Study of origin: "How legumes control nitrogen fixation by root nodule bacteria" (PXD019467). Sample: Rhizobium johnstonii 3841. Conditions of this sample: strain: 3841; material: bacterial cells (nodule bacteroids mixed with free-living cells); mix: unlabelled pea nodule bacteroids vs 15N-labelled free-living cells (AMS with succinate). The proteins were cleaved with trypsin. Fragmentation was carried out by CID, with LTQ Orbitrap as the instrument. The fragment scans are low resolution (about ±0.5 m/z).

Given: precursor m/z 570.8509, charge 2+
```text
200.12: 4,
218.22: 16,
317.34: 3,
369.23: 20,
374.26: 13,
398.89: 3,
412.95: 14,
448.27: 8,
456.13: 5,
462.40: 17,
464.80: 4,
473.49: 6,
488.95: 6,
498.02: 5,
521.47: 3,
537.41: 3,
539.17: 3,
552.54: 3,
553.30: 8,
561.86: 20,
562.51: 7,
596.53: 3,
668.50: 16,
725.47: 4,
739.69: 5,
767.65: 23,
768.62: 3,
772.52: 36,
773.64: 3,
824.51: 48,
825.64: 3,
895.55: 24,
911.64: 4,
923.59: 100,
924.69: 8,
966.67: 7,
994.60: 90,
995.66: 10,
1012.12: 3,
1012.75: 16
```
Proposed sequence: VLRPAMVGVAK, probability 0.99
Modifications: none | Molecular formula: C51H93N15O12S | Calculated mass: 1139.6849 Da | Precursor error: +2.1 ppm | Protein match: Protein GrpE (grpE, Q1MMC9) | Protein positions: 181-191 | Stretches of unproven order: P4-A5
Identified fragments:
* 200.12 = y2-H2O
* 218.22 = y2
* 317.34 = y3
* 369.23 = b3
* 374.26 = y4
* 412.95 = b8^2+
* 448.27 = b4-H2O
* 462.40 = b9^2+
* 464.80 = y9^2+
* 473.49 = y5
* 521.47 = y10^2+
* 537.41 = b5
* 561.86 = precursor-H2O^2+
* 668.50 = b6
* 767.65 = b7
* 768.62 = b7 13C
* 772.52 = y8
* 773.64 = y8 13C
* 824.51 = b8
* 825.64 = b8 13C
* 895.55 = a9
* 911.64 = y9-NH3
* 923.59 = b9
* 924.69 = b9 13C
* 966.67 = a10
* 994.60 = b10
* 995.66 = b10 13C